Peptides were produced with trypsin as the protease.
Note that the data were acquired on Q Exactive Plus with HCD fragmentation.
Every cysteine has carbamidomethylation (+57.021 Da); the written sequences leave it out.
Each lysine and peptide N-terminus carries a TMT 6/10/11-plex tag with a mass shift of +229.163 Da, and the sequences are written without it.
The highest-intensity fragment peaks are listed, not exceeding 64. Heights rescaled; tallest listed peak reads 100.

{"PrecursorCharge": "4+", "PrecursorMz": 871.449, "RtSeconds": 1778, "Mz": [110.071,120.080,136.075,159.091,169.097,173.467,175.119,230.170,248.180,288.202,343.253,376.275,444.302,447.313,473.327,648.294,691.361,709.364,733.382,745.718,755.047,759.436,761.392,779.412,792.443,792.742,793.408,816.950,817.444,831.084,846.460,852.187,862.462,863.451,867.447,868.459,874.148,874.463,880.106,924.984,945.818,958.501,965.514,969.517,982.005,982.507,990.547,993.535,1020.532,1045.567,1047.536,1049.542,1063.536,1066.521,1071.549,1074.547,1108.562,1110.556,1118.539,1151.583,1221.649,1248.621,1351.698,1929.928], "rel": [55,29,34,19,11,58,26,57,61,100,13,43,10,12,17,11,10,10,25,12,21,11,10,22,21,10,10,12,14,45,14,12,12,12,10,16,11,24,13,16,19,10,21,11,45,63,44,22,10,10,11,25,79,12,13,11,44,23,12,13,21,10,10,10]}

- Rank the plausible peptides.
  * LTPVEFEKDDDTNYHIDFITAASNLR | 99%

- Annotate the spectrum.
  110.07,immonium H
120.08,immonium F
136.08,immonium Y
175.12,y1+
230.17,whole tag
288.20,y2+
343.25,b1+
444.30,b2+
755.05,b15+++
759.44,b9++
792.74,b16+++
816.95,b10++
817.44,b10++ 13C
831.08,b17+++
874.46,b11++
880.11,b18+++
924.98,b12++
982.01,b13++
982.51,b13++ 13C
1045.57,b7+
1063.54,b14++

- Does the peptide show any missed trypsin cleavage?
  Yes; the enzyme missed 1, after K8.